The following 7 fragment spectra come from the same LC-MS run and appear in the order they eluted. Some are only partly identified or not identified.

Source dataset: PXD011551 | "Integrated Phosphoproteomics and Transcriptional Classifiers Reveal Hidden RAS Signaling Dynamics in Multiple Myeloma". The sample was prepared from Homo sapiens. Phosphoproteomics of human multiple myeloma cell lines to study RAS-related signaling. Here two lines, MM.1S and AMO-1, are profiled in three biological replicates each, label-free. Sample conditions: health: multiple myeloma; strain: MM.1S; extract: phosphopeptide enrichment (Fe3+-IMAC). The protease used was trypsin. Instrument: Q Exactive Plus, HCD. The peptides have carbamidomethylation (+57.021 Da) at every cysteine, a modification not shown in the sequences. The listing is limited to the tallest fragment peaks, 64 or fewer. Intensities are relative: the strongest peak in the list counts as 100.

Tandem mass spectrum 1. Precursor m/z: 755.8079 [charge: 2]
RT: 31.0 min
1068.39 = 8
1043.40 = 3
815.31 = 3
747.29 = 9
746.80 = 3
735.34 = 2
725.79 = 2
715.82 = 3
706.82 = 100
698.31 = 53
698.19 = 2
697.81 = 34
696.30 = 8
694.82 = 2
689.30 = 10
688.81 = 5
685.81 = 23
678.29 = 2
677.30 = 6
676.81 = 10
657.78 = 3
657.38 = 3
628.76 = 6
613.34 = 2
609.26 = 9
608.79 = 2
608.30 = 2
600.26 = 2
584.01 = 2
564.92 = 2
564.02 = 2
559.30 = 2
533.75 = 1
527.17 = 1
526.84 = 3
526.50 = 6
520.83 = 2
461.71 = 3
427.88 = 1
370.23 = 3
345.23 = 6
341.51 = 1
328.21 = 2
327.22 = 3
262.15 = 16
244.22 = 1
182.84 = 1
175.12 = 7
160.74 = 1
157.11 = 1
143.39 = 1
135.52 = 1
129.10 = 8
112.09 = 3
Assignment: RGRS(+79.97)YDSSMESR
Match confidence: 85%
Also possible: RGRSYDS(+79.97)SMESR (prob. 15%)
What each peak is, assuming the first:
1068.39 = 8 (?)
1043.40 = 3 (y9-H3PO4)
815.31 = 3 (b6)
747.29 = 9 (precursor-NH3²⁺)
746.80 = 3 (precursor-H2O²⁺)
735.34 = 2 (?)
725.79 = 2 (?)
715.82 = 3 (?)
706.82 = 100 (precursor-H3PO4²⁺)
698.31 = 53 (?)
698.19 = 2 (?)
697.81 = 34 (?)
696.30 = 8 (y6)
694.82 = 2 (?)
689.30 = 10 (?)
688.81 = 5 (?)
685.81 = 23 (?)
678.29 = 2 (y6-H2O)
677.30 = 6 (?)
676.81 = 10 (?)
657.78 = 3 (?)
657.38 = 3 (?)
628.76 = 6 (y11-H3PO4²⁺)
613.34 = 2 (?)
609.26 = 9 (y5)
608.79 = 2 (?)
608.30 = 2 (?)
600.26 = 2 (y10-H3PO4²⁺)
584.01 = 2 (?)
564.92 = 2 (?)
564.02 = 2 (?)
559.30 = 2 (?)
533.75 = 1 (?)
527.17 = 1 (?)
526.84 = 3 (?)
526.50 = 6 (?)
520.83 = 2 (?)
461.71 = 3 (?)
427.88 = 1 (?)
370.23 = 3 (b3)
345.23 = 6 (?)
341.51 = 1 (?)
328.21 = 2 (?)
327.22 = 3 (?)
262.15 = 16 (y2)
244.22 = 1 (?)
182.84 = 1 (?)
175.12 = 7 (y1)
160.74 = 1 (?)
157.11 = 1 (y1-H2O)
143.39 = 1 (?)
135.52 = 1 (?)
129.10 = 8 (?)
112.09 = 3 (immonium R-NH3)

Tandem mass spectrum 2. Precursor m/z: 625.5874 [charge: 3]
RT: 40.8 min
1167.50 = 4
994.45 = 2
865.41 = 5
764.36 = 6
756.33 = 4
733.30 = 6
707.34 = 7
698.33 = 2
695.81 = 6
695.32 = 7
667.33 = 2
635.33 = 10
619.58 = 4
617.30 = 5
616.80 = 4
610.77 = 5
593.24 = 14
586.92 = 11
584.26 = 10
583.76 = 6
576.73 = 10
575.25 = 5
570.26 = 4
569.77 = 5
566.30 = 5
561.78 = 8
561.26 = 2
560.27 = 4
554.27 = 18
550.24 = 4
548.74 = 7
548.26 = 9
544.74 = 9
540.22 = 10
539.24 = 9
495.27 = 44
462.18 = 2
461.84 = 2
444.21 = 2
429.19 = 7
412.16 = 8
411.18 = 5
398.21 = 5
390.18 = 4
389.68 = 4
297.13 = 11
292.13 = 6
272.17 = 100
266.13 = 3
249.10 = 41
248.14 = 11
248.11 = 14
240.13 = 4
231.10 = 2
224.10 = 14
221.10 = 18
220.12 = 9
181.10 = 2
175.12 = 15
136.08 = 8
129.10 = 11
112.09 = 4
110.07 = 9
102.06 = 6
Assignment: QHYQKETES(+79.97)APGS(+79.97)PR
Match confidence: 95%
Also possible: none in contention
What each peak is:
1167.50 = 4 (?)
994.45 = 2 (?)
865.41 = 5 (?)
764.36 = 6 (?)
756.33 = 4 (y13-H3PO4²⁺)
733.30 = 6 (y7-H3PO4)
707.34 = 7 (?)
698.33 = 2 (?)
695.81 = 6 (?)
695.32 = 7 (?)
667.33 = 2 (b5-H2O)
635.33 = 10 (?)
619.58 = 4 (precursor-H2O³⁺)
617.30 = 5 (?)
616.80 = 4 (?)
610.77 = 5 (y11-H3PO4²⁺)
593.24 = 14 (y5)
586.92 = 11 (?)
584.26 = 10 (?)
583.76 = 6 (?)
576.73 = 10 (?)
575.25 = 5 (?)
570.26 = 4 (?)
569.77 = 5 (?)
566.30 = 5 (y6-H3PO4)
561.78 = 8 (?)
561.26 = 2 (?)
560.27 = 4 (?)
554.27 = 18 (?)
550.24 = 4 (?)
548.74 = 7 (?)
548.26 = 9 (?)
544.74 = 9 (?)
540.22 = 10 (b4-NH3)
539.24 = 9 (b4-H2O)
495.27 = 44 (y5-H3PO4)
462.18 = 2 (?)
461.84 = 2 (?)
444.21 = 2 (?)
429.19 = 7 (b3)
412.16 = 8 (b3-NH3)
411.18 = 5 (b3-H2O)
398.21 = 5 (y4-H3PO4)
390.18 = 4 (?)
389.68 = 4 (?)
297.13 = 11 (y5²⁺)
292.13 = 6 (YQ internal)
272.17 = 100 (y2)
266.13 = 3 (b2)
249.10 = 41 (b2-NH3)
248.14 = 11 (y5-H3PO4²⁺)
248.11 = 14 (b2-H2O)
240.13 = 4 (?)
231.10 = 2 (ET internal)
224.10 = 14 (?)
221.10 = 18 (?)
220.12 = 9 (?)
181.10 = 2 (?)
175.12 = 15 (y1)
136.08 = 8 (immonium Y)
129.10 = 11 (?)
112.09 = 4 (immonium R-NH3)
110.07 = 9 (immonium H)
102.06 = 6 (immonium E)

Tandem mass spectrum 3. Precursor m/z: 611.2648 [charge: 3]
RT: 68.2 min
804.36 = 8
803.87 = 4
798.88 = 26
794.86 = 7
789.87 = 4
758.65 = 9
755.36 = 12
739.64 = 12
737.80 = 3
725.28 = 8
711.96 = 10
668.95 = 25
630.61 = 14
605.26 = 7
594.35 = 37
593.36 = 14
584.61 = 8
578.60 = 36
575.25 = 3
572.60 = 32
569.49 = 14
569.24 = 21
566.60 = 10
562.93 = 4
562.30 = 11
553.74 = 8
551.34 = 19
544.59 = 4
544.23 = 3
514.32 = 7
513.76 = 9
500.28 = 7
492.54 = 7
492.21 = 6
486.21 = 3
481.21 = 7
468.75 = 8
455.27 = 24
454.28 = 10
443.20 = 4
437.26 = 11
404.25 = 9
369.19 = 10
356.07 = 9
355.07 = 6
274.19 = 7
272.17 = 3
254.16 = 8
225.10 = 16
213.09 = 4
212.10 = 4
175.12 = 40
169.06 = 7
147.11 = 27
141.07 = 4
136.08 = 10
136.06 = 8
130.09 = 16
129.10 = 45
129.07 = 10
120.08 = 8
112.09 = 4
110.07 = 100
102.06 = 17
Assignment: HSGSDRSSFS(+79.97)HYSGLK
Match confidence: 75%
Also possible: HSGSDRSS(+79.97)FSHYSGLK (prob. 5%)
What each peak is, assuming the first:
804.36 = 8 (?)
803.87 = 4 (?)
798.88 = 26 (y15-H3PO4²⁺)
794.86 = 7 (?)
789.87 = 4 (?)
758.65 = 9 (?)
755.36 = 12 (y14-H3PO4²⁺)
739.64 = 12 (?)
737.80 = 3 (b14-H3PO4²⁺)
725.28 = 8 (?)
711.96 = 10 (?)
668.95 = 25 (?)
630.61 = 14 (?)
605.26 = 7 (precursor-H2O³⁺)
594.35 = 37 (?)
593.36 = 14 (?)
584.61 = 8 (?)
578.60 = 36 (precursor-H3PO4³⁺)
575.25 = 3 (?)
572.60 = 32 (?)
569.49 = 14 (?)
569.24 = 21 (?)
566.60 = 10 (?)
562.93 = 4 (?)
562.30 = 11 (?)
553.74 = 8 (?)
551.34 = 19 (?)
544.59 = 4 (?)
544.23 = 3 (y9-H2O²⁺)
514.32 = 7 (?)
513.76 = 9 (?)
500.28 = 7 (?)
492.54 = 7 (?)
492.21 = 6 (?)
486.21 = 3 (?)
481.21 = 7 (b9²⁺)
468.75 = 8 (?)
455.27 = 24 (?)
454.28 = 10 (?)
443.20 = 4 (?)
437.26 = 11 (?)
404.25 = 9 (y4)
369.19 = 10 (?)
356.07 = 9 (?)
355.07 = 6 (?)
274.19 = 7 (?)
272.17 = 3 (?)
254.16 = 8 (?)
225.10 = 16 (b2)
213.09 = 4 (?)
212.10 = 4 (?)
175.12 = 40 (?)
169.06 = 7 (?)
147.11 = 27 (y1)
141.07 = 4 (?)
136.08 = 10 (immonium Y)
136.06 = 8 (?)
130.09 = 16 (y1-NH3)
129.10 = 45 (y1-H2O)
129.07 = 10 (?)
120.08 = 8 (immonium F)
112.09 = 4 (immonium R-NH3)
110.07 = 100 (immonium H)
102.06 = 17 (?)

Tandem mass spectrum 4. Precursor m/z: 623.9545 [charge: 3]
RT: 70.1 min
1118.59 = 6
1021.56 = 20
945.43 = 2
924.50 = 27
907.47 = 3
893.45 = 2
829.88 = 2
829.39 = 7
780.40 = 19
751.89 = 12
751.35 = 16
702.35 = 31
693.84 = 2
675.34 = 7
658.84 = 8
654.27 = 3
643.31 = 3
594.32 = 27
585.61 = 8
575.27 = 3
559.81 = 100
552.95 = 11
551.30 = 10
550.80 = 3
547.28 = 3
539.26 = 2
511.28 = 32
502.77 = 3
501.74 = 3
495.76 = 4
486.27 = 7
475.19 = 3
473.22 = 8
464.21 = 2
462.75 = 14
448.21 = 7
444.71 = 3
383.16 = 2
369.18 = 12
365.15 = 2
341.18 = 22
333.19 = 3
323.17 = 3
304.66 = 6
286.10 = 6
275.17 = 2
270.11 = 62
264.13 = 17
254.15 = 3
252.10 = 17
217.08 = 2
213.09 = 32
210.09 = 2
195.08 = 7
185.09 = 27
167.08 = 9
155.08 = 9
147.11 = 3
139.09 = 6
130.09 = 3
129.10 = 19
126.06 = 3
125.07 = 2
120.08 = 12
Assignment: DPGVSES(+79.97)PPPGRQPNQK
Match confidence: 99%
Also possible: none in contention
What each peak is:
1118.59 = 6 (y10)
1021.56 = 20 (y9)
945.43 = 2 (b10-H3PO4)
924.50 = 27 (y8)
907.47 = 3 (y8-NH3)
893.45 = 2 (?)
829.88 = 2 (?)
829.39 = 7 (y15²⁺)
780.40 = 19 (y15-H3PO4²⁺)
751.89 = 12 (y14-H3PO4²⁺)
751.35 = 16 (y13²⁺)
702.35 = 31 (y13-H3PO4²⁺)
693.84 = 2 (?)
675.34 = 7 (?)
658.84 = 8 (y12-H3PO4²⁺)
654.27 = 3 (b7-H3PO4)
643.31 = 3 (y11²⁺)
594.32 = 27 (y11-H3PO4²⁺)
585.61 = 8 (y16³⁺)
575.27 = 3 (?)
559.81 = 100 (y10²⁺)
552.95 = 11 (?)
551.30 = 10 (y10-NH3²⁺)
550.80 = 3 (?)
547.28 = 3 (?)
539.26 = 2 (?)
511.28 = 32 (y9²⁺)
502.77 = 3 (y9-NH3²⁺)
501.74 = 3 (?)
495.76 = 4 (?)
486.27 = 7 (y4)
475.19 = 3 (?)
473.22 = 8 (?)
464.21 = 2 (?)
462.75 = 14 (y8²⁺)
448.21 = 7 (?)
444.71 = 3 (?)
383.16 = 2 (?)
369.18 = 12 (b4)
365.15 = 2 (?)
341.18 = 22 (a4)
333.19 = 3 (?)
323.17 = 3 (?)
304.66 = 6 (?)
286.10 = 6 (?)
275.17 = 2 (y2)
270.11 = 62 (b3)
264.13 = 17 (?)
254.15 = 3 (PGV internal)
252.10 = 17 (b3-H2O)
217.08 = 2 (SE internal)
213.09 = 32 (b2)
210.09 = 2 (?)
195.08 = 7 (b2-H2O)
185.09 = 27 (a2)
167.08 = 9 (?)
155.08 = 9 (PG internal)
147.11 = 3 (y1)
139.09 = 6 (?)
130.09 = 3 (y1-NH3)
129.10 = 19 (y1-H2O)
126.06 = 3 (?)
125.07 = 2 (?)
120.08 = 12 (?)

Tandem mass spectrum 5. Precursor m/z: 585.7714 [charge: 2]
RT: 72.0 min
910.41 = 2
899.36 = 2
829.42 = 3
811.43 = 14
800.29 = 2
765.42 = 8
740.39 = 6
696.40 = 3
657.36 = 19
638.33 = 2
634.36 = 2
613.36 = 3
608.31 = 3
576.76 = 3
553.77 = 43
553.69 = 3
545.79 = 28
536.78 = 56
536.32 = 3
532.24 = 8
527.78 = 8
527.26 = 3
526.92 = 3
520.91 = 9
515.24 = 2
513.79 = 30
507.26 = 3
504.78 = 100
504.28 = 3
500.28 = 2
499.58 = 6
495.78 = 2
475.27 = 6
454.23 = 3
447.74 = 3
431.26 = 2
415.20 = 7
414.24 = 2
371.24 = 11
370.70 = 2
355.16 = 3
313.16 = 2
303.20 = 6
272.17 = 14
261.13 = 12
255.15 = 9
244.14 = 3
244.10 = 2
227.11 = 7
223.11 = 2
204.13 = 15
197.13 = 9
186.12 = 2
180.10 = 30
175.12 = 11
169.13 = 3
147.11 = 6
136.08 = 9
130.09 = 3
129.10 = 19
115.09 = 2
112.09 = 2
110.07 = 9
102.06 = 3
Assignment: SRS(+79.97)M(+15.99)LEVPR
Match confidence: 98%
Also possible: none in contention
What each peak is:
910.41 = 2 (?)
899.36 = 2 (b7)
829.42 = 3 (y7-H3PO4)
811.43 = 14 (?)
800.29 = 2 (b6)
765.42 = 8 (?)
740.39 = 6 (?)
696.40 = 3 (y6-CH4SO)
657.36 = 19 (?)
638.33 = 2 (?)
634.36 = 2 (?)
613.36 = 3 (y5)
608.31 = 3 (?)
576.76 = 3 (precursor-H2O²⁺)
553.77 = 43 (precursor-CH4SO²⁺)
553.69 = 3 (?)
545.79 = 28 (?)
536.78 = 56 (precursor-H3PO4²⁺)
536.32 = 3 (?)
532.24 = 8 (?)
527.78 = 8 (?)
527.26 = 3 (?)
526.92 = 3 (?)
520.91 = 9 (?)
515.24 = 2 (?)
513.79 = 30 (?)
507.26 = 3 (?)
504.78 = 100 (?)
504.28 = 3 (?)
500.28 = 2 (y4)
499.58 = 6 (?)
495.78 = 2 (?)
475.27 = 6 (?)
454.23 = 3 (?)
447.74 = 3 (?)
431.26 = 2 (?)
415.20 = 7 (?)
414.24 = 2 (?)
371.24 = 11 (y3)
370.70 = 2 (?)
355.16 = 3 (?)
313.16 = 2 (b3-H3PO4)
303.20 = 6 (?)
272.17 = 14 (y2)
261.13 = 12 (?)
255.15 = 9 (y2-NH3)
244.14 = 3 (b2)
244.10 = 2 (?)
227.11 = 7 (b2-NH3)
223.11 = 2 (?)
204.13 = 15 (?)
197.13 = 9 (?)
186.12 = 2 (?)
180.10 = 30 (?)
175.12 = 11 (y1)
169.13 = 3 (?)
147.11 = 6 (?)
136.08 = 9 (?)
130.09 = 3 (?)
129.10 = 19 (?)
115.09 = 2 (?)
112.09 = 2 (immonium R-NH3)
110.07 = 9 (?)
102.06 = 3 (immonium E)

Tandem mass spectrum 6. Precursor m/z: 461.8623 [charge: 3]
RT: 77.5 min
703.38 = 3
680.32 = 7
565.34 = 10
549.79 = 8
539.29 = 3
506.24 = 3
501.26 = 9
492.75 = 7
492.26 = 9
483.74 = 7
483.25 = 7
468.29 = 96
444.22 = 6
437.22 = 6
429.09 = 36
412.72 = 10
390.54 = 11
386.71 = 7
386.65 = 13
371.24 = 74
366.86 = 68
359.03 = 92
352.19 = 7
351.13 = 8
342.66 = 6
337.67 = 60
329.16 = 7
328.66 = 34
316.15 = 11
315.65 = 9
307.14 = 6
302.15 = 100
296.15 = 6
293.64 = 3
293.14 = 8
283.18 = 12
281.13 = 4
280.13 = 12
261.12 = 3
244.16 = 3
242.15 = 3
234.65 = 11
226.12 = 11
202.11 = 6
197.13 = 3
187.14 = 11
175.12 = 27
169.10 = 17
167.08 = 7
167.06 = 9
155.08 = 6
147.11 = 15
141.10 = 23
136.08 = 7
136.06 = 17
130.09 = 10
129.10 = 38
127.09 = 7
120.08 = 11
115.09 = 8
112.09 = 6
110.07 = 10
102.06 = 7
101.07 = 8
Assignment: APQTS(+79.97)SS(+79.97)PPPVR
Match confidence: 30%
Also possible: APQTSS(+79.97)S(+79.97)PPPVR (prob. 20%); APQTS(+79.97)S(+79.97)SPPPVR (prob. 15%); APQT(+79.97)SSS(+79.97)PPPVR (prob. 10%)
What each peak is, assuming the first:
703.38 = 3 (?)
680.32 = 7 (?)
565.34 = 10 (y5)
549.79 = 8 (?)
539.29 = 3 (?)
506.24 = 3 (?)
501.26 = 9 (?)
492.75 = 7 (?)
492.26 = 9 (?)
483.74 = 7 (?)
483.25 = 7 (?)
468.29 = 96 (y4)
444.22 = 6 (?)
437.22 = 6 (?)
429.09 = 36 (?)
412.72 = 10 (?)
390.54 = 11 (?)
386.71 = 7 (?)
386.65 = 13 (?)
371.24 = 74 (y3)
366.86 = 68 (?)
359.03 = 92 (?)
352.19 = 7 (?)
351.13 = 8 (?)
342.66 = 6 (?)
337.67 = 60 (?)
329.16 = 7 (?)
328.66 = 34 (?)
316.15 = 11 (?)
315.65 = 9 (?)
307.14 = 6 (?)
302.15 = 100 (?)
296.15 = 6 (?)
293.64 = 3 (?)
293.14 = 8 (?)
283.18 = 12 (y5²⁺)
281.13 = 4 (?)
280.13 = 12 (?)
261.12 = 3 (?)
244.16 = 3 (?)
242.15 = 3 (?)
234.65 = 11 (y4²⁺)
226.12 = 11 (?)
202.11 = 6 (?)
197.13 = 3 (?)
187.14 = 11 (?)
175.12 = 27 (y1)
169.10 = 17 (b2)
167.08 = 7 (?)
167.06 = 9 (?)
155.08 = 6 (?)
147.11 = 15 (?)
141.10 = 23 (a2)
136.08 = 7 (?)
136.06 = 17 (?)
130.09 = 10 (?)
129.10 = 38 (?)
127.09 = 7 (?)
120.08 = 11 (?)
115.09 = 8 (?)
112.09 = 6 (immonium R-NH3)
110.07 = 10 (?)
102.06 = 7 (?)
101.07 = 8 (immonium Q)

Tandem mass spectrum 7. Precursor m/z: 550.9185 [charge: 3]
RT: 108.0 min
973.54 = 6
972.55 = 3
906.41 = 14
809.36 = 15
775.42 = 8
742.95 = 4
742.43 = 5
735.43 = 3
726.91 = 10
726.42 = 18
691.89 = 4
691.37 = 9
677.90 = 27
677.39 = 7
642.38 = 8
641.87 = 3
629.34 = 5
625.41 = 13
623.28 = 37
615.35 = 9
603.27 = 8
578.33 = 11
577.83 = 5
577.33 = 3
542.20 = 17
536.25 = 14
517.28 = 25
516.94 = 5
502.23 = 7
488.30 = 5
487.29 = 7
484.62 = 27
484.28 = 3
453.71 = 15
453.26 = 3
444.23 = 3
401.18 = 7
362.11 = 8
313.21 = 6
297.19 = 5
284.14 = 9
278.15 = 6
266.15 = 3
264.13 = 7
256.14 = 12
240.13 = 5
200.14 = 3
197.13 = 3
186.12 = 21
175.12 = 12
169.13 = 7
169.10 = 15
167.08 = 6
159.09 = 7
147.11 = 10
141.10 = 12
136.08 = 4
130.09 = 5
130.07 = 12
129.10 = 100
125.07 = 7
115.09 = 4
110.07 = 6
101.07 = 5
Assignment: GKPPS(+79.97)PTPWSGSNMK
Match confidence: 85%
Also possible: GKPPSPT(+79.97)PWSGSNMK (prob. 15%)
What each peak is, assuming the first:
973.54 = 6 (?)
972.55 = 3 (?)
906.41 = 14 (y8)
809.36 = 15 (y7)
775.42 = 8 (?)
742.95 = 4 (?)
742.43 = 5 (?)
735.43 = 3 (?)
726.91 = 10 (?)
726.42 = 18 (?)
691.89 = 4 (?)
691.37 = 9 (?)
677.90 = 27 (?)
677.39 = 7 (?)
642.38 = 8 (?)
641.87 = 3 (?)
629.34 = 5 (?)
625.41 = 13 (?)
623.28 = 37 (y6)
615.35 = 9 (?)
603.27 = 8 (?)
578.33 = 11 (?)
577.83 = 5 (?)
577.33 = 3 (?)
542.20 = 17 (?)
536.25 = 14 (y5)
517.28 = 25 (?)
516.94 = 5 (?)
502.23 = 7 (?)
488.30 = 5 (?)
487.29 = 7 (?)
484.62 = 27 (?)
484.28 = 3 (?)
453.71 = 15 (y8²⁺)
453.26 = 3 (?)
444.23 = 3 (?)
401.18 = 7 (?)
362.11 = 8 (PPS(+79.97) internal)
313.21 = 6 (?)
297.19 = 5 (?)
284.14 = 9 (?)
278.15 = 6 (y2)
266.15 = 3 (b3-NH3)
264.13 = 7 (?)
256.14 = 12 (?)
240.13 = 5 (?)
200.14 = 3 (?)
197.13 = 3 (?)
186.12 = 21 (b2)
175.12 = 12 (?)
169.13 = 7 (?)
169.10 = 15 (b2-NH3)
167.08 = 6 (?)
159.09 = 7 (immonium W)
147.11 = 10 (y1)
141.10 = 12 (?)
136.08 = 4 (?)
130.09 = 5 (y1-NH3)
130.07 = 12 (?)
129.10 = 100 (y1-H2O)
125.07 = 7 (?)
115.09 = 4 (?)
110.07 = 6 (?)
101.07 = 5 (?)